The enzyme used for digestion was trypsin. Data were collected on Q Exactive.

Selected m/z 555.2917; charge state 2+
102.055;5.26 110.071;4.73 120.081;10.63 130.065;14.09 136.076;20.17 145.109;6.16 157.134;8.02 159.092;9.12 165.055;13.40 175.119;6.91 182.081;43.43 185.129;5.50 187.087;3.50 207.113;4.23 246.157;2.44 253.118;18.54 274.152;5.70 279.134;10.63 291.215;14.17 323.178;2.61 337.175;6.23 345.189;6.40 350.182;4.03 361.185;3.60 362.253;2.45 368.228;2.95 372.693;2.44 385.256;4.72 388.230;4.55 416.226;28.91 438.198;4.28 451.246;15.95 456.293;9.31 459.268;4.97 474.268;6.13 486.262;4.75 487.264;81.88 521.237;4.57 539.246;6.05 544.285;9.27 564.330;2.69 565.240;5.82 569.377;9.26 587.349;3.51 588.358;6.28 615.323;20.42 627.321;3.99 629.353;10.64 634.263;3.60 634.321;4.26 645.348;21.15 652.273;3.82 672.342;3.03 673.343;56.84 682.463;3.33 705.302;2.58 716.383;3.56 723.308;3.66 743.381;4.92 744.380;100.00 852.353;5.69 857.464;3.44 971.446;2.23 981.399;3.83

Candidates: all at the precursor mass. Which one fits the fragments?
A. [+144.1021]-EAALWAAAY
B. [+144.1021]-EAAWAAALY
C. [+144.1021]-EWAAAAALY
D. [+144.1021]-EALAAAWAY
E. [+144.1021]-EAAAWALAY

Answer: E, [+144.1021]-EAAAWALAY. The counts of b and y ions that match are 6 for A, 6 for B, 4 for C, 5 for D and 9 for E.

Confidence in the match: 0.99
Peak labels: immonium E at 102.055, immonium Y at 136.076, cleaved tag at 145.109, int. AL-CO at 157.134, immonium W at 159.092, y1 at 182.081, int. AL at 185.129, a1 at 246.157, y2 at 253.118, b1 at 274.152, b2 at 345.189, a3 at 388.230, b3 at 416.226, a4 at 459.268, b4 at 487.264, a5 at 645.348, b5 at 673.343, a6 at 716.383, b6 at 744.380, b7 at 857.464